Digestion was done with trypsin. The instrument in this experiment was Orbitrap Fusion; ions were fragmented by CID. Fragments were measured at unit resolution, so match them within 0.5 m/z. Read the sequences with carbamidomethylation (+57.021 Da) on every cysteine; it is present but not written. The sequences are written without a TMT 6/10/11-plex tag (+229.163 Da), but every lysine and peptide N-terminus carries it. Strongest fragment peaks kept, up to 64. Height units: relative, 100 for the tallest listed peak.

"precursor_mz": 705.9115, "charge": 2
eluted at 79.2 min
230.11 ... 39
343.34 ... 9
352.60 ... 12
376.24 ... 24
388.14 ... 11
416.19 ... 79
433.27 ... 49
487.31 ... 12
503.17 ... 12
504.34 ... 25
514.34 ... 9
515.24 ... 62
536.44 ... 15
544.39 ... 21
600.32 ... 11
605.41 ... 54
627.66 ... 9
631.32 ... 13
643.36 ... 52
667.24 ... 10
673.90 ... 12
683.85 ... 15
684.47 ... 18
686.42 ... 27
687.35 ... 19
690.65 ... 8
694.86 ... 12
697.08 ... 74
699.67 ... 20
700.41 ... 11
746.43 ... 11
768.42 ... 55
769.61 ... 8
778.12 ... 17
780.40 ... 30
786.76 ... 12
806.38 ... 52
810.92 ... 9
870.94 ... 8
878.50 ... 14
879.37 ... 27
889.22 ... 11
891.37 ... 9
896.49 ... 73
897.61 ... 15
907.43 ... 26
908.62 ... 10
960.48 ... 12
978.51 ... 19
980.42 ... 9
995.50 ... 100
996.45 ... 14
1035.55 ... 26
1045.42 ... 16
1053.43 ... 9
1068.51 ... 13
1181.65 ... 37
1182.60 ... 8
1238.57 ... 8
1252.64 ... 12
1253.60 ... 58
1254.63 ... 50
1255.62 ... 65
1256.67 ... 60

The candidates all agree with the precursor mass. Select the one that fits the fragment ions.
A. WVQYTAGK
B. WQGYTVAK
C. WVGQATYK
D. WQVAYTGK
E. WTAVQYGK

A (WVQYTAGK). Match counts for b and y ions: 14 for A, 6 for B, 7 for C, 10 for D and 7 for E.

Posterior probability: 99%
Matched peaks: 376.24: y1, 388.14: a1, 416.19: b1, 433.27: y2, 487.31: a2 or y3-NH3, 504.34: y3, 515.24: b2, 605.41: y4, 643.36: b3, 697.08: precursor-H2O 2+, 768.42: y5, 769.61: y5 iso1, 806.38: b4, 878.50: y6-H2O, 896.49: y6, 897.61: y6 iso1, 907.43: b5, 908.62: b5 iso1, 960.48: b6-H2O, 978.51: b6, 995.50: y7, 996.45: y7 iso1, 1035.55: b7